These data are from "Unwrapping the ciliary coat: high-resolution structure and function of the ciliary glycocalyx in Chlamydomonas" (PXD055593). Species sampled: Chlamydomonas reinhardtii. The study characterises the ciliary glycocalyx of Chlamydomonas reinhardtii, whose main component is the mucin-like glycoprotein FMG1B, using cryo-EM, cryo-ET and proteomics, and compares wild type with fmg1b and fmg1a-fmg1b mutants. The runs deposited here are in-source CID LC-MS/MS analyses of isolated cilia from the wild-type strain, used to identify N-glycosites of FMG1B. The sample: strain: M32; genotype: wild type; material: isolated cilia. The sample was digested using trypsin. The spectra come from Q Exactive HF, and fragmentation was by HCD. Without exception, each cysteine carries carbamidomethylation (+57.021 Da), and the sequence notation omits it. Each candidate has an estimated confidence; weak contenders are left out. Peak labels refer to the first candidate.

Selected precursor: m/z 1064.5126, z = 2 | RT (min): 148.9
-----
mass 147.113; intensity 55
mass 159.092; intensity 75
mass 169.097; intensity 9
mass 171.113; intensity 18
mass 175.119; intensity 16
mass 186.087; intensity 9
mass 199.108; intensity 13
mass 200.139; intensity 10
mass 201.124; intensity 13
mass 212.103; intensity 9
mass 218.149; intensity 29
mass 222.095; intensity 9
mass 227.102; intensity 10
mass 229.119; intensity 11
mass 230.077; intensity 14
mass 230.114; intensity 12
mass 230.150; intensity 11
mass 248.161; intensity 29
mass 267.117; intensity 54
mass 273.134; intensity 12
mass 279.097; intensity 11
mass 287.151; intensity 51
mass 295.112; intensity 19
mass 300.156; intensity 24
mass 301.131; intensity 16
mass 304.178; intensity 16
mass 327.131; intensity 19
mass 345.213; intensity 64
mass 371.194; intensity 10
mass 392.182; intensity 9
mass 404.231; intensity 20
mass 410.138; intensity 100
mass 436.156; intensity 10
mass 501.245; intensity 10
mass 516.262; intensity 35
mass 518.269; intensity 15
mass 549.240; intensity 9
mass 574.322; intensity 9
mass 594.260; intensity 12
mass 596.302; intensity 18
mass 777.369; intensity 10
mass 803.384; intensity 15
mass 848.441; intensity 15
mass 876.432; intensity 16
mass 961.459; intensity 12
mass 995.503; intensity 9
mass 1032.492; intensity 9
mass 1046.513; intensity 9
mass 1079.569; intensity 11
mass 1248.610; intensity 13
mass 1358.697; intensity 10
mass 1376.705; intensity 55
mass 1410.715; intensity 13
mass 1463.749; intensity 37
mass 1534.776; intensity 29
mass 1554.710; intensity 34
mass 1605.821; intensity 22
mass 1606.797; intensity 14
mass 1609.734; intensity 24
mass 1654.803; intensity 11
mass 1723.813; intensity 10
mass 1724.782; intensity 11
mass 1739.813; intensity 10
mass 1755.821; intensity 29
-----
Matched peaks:
y1 147.113
internal PA 169.097
internal TP-CO 171.113
internal TP 199.108
internal DL-CO 201.124
internal AAS-H2O 212.103
internal DL 229.119
internal AAS 230.114
y2-H2O 230.150
y2 248.161
a2 267.117
internal YD 279.097
b2 295.112
internal DLA 300.156
y3 345.213
internal DLAA 371.194
internal YDL 392.182
b3 410.138
y6 574.322
b5 594.260
y12-NH3++ 596.302
y11 1079.569
y14-H2O 1358.697
y14 1376.705
y15 1463.749
y16 1534.776
b15 1554.710
y17 1605.821
Peptide call: MYDLAASPAEILAADGATPTK plus a sodium ion in place of a proton (+21.982 Da), site not determined (confidence 0.90)